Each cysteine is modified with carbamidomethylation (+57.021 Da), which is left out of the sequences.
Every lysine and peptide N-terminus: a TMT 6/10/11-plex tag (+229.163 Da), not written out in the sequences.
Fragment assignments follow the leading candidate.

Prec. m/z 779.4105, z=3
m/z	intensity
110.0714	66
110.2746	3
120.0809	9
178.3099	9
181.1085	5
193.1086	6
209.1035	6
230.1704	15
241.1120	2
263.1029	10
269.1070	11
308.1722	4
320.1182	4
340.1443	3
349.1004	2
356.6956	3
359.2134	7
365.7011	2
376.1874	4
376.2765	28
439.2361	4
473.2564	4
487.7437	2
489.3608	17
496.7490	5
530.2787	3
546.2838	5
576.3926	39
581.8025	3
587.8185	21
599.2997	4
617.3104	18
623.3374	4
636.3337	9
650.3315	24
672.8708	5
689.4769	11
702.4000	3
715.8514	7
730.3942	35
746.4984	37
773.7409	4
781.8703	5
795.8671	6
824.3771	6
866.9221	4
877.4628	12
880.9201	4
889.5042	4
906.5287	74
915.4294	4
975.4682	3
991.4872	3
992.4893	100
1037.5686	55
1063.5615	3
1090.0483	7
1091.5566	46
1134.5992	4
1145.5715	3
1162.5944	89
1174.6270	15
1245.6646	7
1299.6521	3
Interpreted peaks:
immonium H 110.0714
immonium F 120.0809
internal-AH-CO 181.1085
internal-AH 209.1035
intact tag 230.1704
internal-HM-CO 241.1120
internal-FD 263.1029
internal-HM 269.1070
internal-VAH 308.1722
internal-AHM 340.1443
internal-MCG 349.1004
b1 359.2134
internal-LFD 376.1874
y1 376.2765
b2 473.2564
y2 489.3608
b3 530.2787
y3 576.3926
y8²⁺ 587.8185
b4-H2O 599.2997
b4 617.3104
y9²⁺ 623.3374
b10²⁺ 650.3315
y10²⁺ 672.8708
y4 689.4769
a5 702.4000
b11²⁺ 715.8514
b5 730.3942
y5 746.4984
parent-NH3³⁺ 773.7409
b12²⁺ 795.8671
b13²⁺ 824.3771
b6 877.4628
b14²⁺ 880.9201
y6-NH3 889.5042
y6 906.5287
b15-H2O²⁺ 915.4294
b7-NH3 975.4682
b7 992.4893
y7 1037.5686
a8 1063.5615
b8 1091.5566
a9 1134.5992
b9-NH3 1145.5715
b9 1162.5944
y8 1174.6270
y9 1245.6646
b10 1299.6521
Top hit: ENGSLFDVAHMCGLSLK, 99%
PTMs: only the fixed ones
Formula: C96[13C]8H168N24[15N]2O30S2
Mass error: +1.1 ppm
Matched intensity: 92%
Bonds covered: 16 of 16
Measured neutral mass: 2335.210 Da

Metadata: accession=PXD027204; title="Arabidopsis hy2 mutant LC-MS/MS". Organism of origin: Arabidopsis thaliana. The study asks how the phytochromobilin synthase gene HY2 takes part in the salt stress response of Arabidopsis. Seedlings of wild type (Col-4) and the hy2 mutant were treated with 200 mM NaCl or water (mock) for 5 h. Proteins were compared by TMT6-labelled quantitative proteomics with peptide pre-fractionation. Experimental condition: strain: Col-4; material: seedlings; genotype: wild type; medium: half-strength Murashige and Skoog, 1% sucrose, agar; fraction: 5. Proteolysis: trypsin. Mass spectrometer: Orbitrap Fusion Lumos. Fragmentation method: HCD.